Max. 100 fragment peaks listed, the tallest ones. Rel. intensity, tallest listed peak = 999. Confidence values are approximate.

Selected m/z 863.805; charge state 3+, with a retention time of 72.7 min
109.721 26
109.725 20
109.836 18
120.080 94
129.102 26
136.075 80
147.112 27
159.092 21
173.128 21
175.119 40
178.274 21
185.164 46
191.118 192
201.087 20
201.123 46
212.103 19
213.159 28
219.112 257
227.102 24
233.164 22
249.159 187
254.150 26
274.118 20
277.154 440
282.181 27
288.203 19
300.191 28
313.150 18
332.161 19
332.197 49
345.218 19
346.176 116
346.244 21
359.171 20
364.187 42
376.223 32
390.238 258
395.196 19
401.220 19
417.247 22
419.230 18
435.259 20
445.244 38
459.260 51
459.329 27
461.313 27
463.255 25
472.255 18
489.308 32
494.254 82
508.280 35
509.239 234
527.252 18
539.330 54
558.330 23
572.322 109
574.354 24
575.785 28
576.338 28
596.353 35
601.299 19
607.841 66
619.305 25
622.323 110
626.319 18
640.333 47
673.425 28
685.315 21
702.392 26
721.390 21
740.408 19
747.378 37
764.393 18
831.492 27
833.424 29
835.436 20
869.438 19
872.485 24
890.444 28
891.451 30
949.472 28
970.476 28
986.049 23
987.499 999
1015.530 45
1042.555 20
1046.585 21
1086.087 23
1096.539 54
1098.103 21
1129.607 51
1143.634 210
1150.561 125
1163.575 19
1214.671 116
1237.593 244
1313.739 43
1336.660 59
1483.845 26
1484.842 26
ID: no reliable match

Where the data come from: The study asks whether two mirusvirus-like genomic elements in the marine protist Aurantiochytrium limacinum, an episome (AurliV-1) and a chromosomal integrant (AurliV-2), are expressed and produce virions. Proteomes of cells grown in standard medium and under starvation were compared by label-free DDA and DIA LC-MS/MS to detect and quantify viral proteins. Sample details: organism: Aurantiochytrium limacinum; strain: ATCC MYA-1381. Digestion: trypsin. Fragment spectra were generated by HCD and measured on Orbitrap Fusion Lumos.